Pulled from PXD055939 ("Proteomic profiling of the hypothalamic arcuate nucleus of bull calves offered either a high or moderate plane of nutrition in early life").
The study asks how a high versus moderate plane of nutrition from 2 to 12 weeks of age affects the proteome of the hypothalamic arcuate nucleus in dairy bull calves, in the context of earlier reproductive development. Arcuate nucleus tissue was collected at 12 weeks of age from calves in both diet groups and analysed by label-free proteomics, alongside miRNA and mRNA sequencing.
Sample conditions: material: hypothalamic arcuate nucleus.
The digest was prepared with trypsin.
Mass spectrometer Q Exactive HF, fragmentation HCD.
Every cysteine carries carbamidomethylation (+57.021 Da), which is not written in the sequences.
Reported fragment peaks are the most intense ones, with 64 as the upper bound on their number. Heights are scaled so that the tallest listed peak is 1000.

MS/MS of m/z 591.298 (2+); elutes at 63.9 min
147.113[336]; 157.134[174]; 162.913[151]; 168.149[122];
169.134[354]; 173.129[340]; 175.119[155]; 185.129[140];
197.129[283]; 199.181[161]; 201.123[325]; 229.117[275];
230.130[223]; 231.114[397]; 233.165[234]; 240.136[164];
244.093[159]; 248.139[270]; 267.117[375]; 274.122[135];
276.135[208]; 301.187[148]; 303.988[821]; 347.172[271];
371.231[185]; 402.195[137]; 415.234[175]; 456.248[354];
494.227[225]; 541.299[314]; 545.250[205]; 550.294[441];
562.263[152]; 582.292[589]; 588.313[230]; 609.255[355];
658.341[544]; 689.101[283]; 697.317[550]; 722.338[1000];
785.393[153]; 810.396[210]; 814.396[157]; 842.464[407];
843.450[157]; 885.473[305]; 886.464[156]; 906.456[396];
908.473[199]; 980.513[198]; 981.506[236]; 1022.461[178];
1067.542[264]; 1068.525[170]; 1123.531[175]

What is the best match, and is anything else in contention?
QFAILDEAM(+15.99)K (confidence 0.99)

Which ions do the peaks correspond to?
147.113: y1+, 494.227: y4+, 609.255: y5+, 722.338: y6+, 906.456: y8+, 276.135: b2+, 347.172: b3+, 301.187: y3-CH4SO+, 658.341: y6-CH4SO+, 842.464: y8-CH4SO+, 248.139: a2+, 582.292: precursor-H2O++